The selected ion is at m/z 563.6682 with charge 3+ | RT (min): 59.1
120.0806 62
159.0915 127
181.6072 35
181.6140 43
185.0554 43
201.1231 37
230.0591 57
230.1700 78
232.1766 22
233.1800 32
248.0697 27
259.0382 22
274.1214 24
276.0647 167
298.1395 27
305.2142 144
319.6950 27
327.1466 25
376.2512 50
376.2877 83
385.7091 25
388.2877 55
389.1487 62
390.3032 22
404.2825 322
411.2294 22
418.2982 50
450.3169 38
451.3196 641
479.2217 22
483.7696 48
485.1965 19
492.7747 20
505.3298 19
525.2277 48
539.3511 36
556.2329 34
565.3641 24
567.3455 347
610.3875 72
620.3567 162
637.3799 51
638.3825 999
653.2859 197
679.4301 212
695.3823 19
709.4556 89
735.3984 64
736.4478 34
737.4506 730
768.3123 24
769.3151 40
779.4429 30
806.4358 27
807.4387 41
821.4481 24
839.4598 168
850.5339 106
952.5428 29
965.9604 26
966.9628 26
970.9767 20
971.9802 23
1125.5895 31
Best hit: (+304.21)-VYAVIC(+57.02)DLK(+304.21), confident
Theoretical neutral mass: 1687.9828 Da | Precursor mass error: -0.0 ppm | Bonds covered: 8 of 8 | Protein match: E3 ubiquitin-protein ligase UBR1 (UBR1, Q8IWV7) | Location: 472-480 | Stretches of unproven order: none
Fragment matches:
248.0697 → internal C(+57.02)D-CO
274.1214 → internal IC(+57.02)
276.0647 → internal C(+57.02)D
305.2142 → cleaved tag
376.2877 → a1
389.1487 → internal IC(+57.02)D
404.2825 → b1
411.2294 → y4-H2O++
451.3196 → y1
539.3511 → a2
567.3455 → b2
610.3875 → a3
638.3825 → b3
679.4301 → y3
709.4556 → a4
737.4506 → b4
821.4481 → y4-H2O
839.4598 → y4
850.5339 → b5
952.5428 → y5
1125.5895 → b7

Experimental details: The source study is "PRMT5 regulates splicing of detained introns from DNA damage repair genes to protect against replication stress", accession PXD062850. Species sampled: Homo sapiens. Digestion: trypsin. Mass spectrometer: Orbitrap Eclipse. Fragmentation method: HCD.